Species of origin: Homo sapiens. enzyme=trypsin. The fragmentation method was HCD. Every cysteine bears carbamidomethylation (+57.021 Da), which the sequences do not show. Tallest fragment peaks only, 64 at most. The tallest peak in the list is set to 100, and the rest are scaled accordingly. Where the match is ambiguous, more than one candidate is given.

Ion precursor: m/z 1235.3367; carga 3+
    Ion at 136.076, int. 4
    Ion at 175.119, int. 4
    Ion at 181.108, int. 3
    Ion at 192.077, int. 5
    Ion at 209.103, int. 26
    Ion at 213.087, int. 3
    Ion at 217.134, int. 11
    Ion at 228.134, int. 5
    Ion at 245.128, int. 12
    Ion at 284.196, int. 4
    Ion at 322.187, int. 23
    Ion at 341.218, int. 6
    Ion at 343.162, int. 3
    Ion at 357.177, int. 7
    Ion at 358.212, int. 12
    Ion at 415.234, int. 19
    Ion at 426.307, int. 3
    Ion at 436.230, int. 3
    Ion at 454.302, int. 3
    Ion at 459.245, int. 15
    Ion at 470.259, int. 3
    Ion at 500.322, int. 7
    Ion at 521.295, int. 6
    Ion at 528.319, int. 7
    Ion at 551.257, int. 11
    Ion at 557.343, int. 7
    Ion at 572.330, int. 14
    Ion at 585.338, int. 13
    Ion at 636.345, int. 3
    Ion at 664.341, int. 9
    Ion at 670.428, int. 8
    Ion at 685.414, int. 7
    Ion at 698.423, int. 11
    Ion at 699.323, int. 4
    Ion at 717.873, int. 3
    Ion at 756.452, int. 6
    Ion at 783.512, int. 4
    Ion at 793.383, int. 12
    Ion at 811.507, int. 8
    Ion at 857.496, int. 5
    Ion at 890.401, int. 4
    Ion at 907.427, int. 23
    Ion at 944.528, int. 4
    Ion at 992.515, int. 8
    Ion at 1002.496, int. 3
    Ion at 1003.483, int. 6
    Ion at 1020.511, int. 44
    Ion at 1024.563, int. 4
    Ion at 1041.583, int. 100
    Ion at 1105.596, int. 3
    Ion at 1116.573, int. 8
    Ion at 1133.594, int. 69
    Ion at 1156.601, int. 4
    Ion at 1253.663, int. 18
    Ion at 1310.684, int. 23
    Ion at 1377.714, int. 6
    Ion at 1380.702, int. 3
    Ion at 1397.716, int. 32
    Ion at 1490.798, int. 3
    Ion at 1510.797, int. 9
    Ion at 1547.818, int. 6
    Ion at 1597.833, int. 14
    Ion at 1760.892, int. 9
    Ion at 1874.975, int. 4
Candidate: AHLNDLENIIPFLGIGLLYSLSGPDPSTAILHFR, very high, 99%
Modifications: none
Elemental formula: C172H267N43O48
Intensity explained: 90%
Backbone bonds with an ion: 27 of 33
Protein: Microsomal glutathione S-transferase 1 (MGST1, P10620)
Position in protein: 75-108
Organism: Homo sapiens
Measured neutral mass: 3702.988 Da
Fragment matches:
imm. Y: 136.08
y1: 175.12
a2: 181.11
b2: 209.10
int(PD): 213.09
int(PF-28): 217.13
int(LN): 228.13
int(PF): 245.13
int(LGI): 284.20
b3: 322.19
int(NII): 341.22
int(LND): 343.16
int(LEN): 357.18
int(IPF): 358.21
int(PFLG): 415.23
b4: 436.23
y3: 459.25
int(LENI): 470.26
y9^2: 521.30
int(PFLGI): 528.32
b5: 551.26
y4: 572.33
int(PFLGIG): 585.34
a6: 636.35
b6: 664.34
y5: 685.41
y6: 756.45
b7: 793.38
y7: 857.50
b8-17: 890.40
b8: 907.43
y8: 944.53
a9: 992.52
b9-18: 1002.50
b9-17: 1003.48
b9: 1020.51
y9-17: 1024.56
y9: 1041.58
a10: 1105.60
b10-17: 1116.57
b10: 1133.59
y10: 1156.60
y11: 1253.66
y12: 1310.68
b12: 1377.71
y13: 1397.72
b13: 1490.80
y14: 1510.80
b14: 1547.82
y15: 1597.83
y16: 1760.89